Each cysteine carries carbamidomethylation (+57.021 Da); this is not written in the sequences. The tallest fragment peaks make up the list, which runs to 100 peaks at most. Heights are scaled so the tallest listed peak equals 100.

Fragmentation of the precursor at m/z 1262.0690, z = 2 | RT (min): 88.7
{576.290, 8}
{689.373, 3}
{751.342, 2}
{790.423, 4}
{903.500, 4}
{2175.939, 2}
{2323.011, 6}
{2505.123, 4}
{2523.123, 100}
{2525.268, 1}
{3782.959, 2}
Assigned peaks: 576.290: y5 | 689.373: y6 +I | 790.423: y7 +T | 903.500: y8 +L | 2175.939: y20 | 2323.011: y21 +F | 751.342: b7 | 2523.123: precursor
Ranking:
  SIFGMSQCTSDSDGFLTIGCLAR (confidence 90%)
PTMs: only the fixed ones
Molecular formula: C105H167N29O37S3
Calculated monoisotopic mass: 2522.1240 Da
Precursor neutral mass: 2522.123 Da
Order not fixed by the main ion series: S1-I2, G4-Q7, C8-F15, G19-R23

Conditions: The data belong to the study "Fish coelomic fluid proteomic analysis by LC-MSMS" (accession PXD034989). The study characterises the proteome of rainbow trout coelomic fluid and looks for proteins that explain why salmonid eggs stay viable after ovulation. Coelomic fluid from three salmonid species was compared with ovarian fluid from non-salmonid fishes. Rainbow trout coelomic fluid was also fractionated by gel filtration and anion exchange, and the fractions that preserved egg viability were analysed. The protease here was trypsin. The experiment used timsTOF Pro as its mass spectrometer.